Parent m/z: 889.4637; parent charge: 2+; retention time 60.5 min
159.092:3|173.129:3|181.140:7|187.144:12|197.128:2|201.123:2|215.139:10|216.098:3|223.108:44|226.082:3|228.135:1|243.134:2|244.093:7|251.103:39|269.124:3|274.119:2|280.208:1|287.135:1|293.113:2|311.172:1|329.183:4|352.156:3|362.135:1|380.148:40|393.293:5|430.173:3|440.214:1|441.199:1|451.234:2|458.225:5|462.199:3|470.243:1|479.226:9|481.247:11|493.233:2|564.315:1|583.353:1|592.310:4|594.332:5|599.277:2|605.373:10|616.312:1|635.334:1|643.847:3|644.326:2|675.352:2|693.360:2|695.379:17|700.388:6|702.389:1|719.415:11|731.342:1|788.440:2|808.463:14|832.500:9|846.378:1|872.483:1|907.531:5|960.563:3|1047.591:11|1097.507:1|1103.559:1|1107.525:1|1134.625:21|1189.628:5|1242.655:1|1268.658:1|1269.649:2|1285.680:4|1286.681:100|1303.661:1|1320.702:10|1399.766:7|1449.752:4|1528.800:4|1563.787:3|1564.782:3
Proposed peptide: TLNEWSSQINPDLVR(+6) 99%
Formula: C71[13C]6H122N22O26
Mass error: +1.5 ppm
Explained intensity: 27%
Bond coverage: 12 of 14
Protein: Glutamate--cysteine ligase regulatory subunit (GCLM, P48507)
Position in protein: 50-64
Neutral mass: 1776.913 Da
Ion assignments: 159.092 immonium W | 181.140 y1+ | 187.144 a2+ | 197.128 b2-H2O+ | 215.139 b2+ | 280.208 y2+ | 311.172 b3-H2O+ | 329.183 b3+ | 393.293 y3+ | 430.173 int(NEW) | 440.214 b4-H2O+ | 441.199 b4-NH3+ | 458.225 b4+ | 605.373 y5+ | 702.389 y6-NH3+ | 719.415 y6+ | 731.342 b6+ | 832.500 y7+ | 960.563 y8+ | 1047.591 y9+ | 1134.625 y10+ | 1320.702 y11+ | 1449.752 y12+ | 1563.787 y13+ | 1564.782 y13+ iso1

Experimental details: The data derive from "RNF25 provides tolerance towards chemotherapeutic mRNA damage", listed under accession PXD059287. The biological material was derived from Homo sapiens. Sample conditions: strain: HAP1; material: cells; dose: 5 µM; time: 4 hours; extract: diGly (ubiquitin remnant) peptide enrichment. The digesting enzyme was trypsin. The spectra come from Q Exactive Plus, and fragmentation was by HCD.